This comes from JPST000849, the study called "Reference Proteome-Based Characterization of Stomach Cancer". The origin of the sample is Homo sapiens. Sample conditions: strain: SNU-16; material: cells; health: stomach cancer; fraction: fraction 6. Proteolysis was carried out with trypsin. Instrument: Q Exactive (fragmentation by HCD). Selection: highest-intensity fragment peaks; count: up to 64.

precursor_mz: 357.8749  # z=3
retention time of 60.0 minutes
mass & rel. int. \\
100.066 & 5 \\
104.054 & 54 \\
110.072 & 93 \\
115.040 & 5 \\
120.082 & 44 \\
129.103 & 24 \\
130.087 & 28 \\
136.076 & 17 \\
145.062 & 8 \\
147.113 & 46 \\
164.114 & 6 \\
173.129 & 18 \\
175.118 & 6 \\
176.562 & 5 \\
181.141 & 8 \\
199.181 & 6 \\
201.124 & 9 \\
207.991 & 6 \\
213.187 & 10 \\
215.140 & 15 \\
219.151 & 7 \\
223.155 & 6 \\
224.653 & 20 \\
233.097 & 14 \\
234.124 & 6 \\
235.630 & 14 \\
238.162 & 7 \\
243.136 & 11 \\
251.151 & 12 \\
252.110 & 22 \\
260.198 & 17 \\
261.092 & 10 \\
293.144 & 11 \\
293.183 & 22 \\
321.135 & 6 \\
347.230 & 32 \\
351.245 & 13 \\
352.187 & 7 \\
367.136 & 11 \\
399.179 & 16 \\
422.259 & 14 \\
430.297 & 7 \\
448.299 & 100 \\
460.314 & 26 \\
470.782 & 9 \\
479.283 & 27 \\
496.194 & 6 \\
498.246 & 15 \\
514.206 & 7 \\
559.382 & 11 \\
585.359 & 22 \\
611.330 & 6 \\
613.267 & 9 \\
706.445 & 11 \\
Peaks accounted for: imm M 104.05, imm H 110.07, y1-NH3 164.11, y1 181.14, internal EL-CO 215.14, internal LH-CO 223.16, y4^2 224.65, a2 233.10, y2 238.16, internal EL 243.14, internal LH 251.15, b2 261.09, y5^2 293.18, y3 351.25, b6-H2O^2 352.19, y4 448.30, y5 585.36
Interpretation: MELLHPLGR(+6) (confidence 99%)
Modified residues: a heavy SILAC label on R9 | Share of listed intensity explained: 44% | Bond coverage: 6 of 8 | Protein: Methylmalonyl-CoA epimerase, mitochondrial (MCEE, Q96PE7) | Location: 96-104 | Species: Homo sapiens | Precursor neutral mass: 1070.603 Da | Residues the ladder does not order: M1-E2